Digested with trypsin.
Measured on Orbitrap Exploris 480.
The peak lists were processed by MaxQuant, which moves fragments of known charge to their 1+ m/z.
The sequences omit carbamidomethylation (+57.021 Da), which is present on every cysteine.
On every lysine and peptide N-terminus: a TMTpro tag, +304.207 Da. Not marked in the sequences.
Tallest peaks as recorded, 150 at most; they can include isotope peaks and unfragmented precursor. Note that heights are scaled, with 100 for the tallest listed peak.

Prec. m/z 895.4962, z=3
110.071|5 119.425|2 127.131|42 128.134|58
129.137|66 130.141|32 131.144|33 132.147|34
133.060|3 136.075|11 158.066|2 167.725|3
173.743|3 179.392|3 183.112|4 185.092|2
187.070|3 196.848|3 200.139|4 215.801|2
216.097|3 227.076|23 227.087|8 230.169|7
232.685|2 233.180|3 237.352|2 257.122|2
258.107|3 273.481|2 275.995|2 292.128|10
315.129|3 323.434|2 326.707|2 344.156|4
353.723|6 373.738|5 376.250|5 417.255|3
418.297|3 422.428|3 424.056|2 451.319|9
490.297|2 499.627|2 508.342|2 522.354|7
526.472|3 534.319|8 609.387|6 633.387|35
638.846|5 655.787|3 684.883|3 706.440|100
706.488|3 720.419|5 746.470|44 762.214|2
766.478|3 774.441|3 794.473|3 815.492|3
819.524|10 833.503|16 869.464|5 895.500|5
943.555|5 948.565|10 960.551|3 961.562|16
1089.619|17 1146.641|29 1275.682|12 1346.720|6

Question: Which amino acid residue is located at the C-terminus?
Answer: That is lysine (K).

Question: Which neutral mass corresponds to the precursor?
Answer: 2683.467 Da. Working: subtract the proton mass 1.00728 from the m/z, then multiply by 3.

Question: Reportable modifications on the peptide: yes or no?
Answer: No modifications to list.

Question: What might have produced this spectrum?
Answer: AGTVLSQQGEAYQVELPSAK
Confidence in the match: very high, 99%

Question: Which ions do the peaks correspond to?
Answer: 451.319 -> y1+ | 522.354 -> y2+ | 609.387 -> y3+ | 706.440 -> y4+ | 353.723 -> y4++ | 819.524 -> y5+ | 948.565 -> y6+ | 376.250 -> b1+ | 534.319 -> b3+ | 633.387 -> b4+ | 746.470 -> b5+ | 833.503 -> b6+ | 961.562 -> b7+ | 1089.619 -> b8+ | 1146.641 -> b9+ | 1275.682 -> b10+ | 1346.720 -> b11+ | 815.492 -> b6-H2O+ | 943.555 -> b7-H2O+ | 895.500 -> precursor+++ | 185.092 -> internal-PS | 187.070 -> internal-GE | 216.097 -> internal-SQ | 257.122 -> internal-QQ | 258.107 -> internal-GEA | 292.128 -> internal-YQ | 315.129 -> internal-QGE | 344.156 -> internal-SQQ | 136.075 -> Y immonium | 127.131 -> reporter ion | 128.134 -> reporter ion | 129.137 -> reporter ion | 130.141 -> reporter ion | 131.144 -> reporter ion | 132.147 -> reporter ion

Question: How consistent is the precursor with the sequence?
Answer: With a calculated m/z of 895.4965, the error comes to -0.4 ppm.

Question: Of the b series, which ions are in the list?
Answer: b1, b3, b4, b5, b6, b7, b8, b9, b10 and b11.

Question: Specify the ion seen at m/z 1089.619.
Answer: At m/z 1089.619 the ion is b8+, which denotes the first 8 residues (AGTVLSQQ), charge 1+.

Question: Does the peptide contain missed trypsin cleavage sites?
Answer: None present.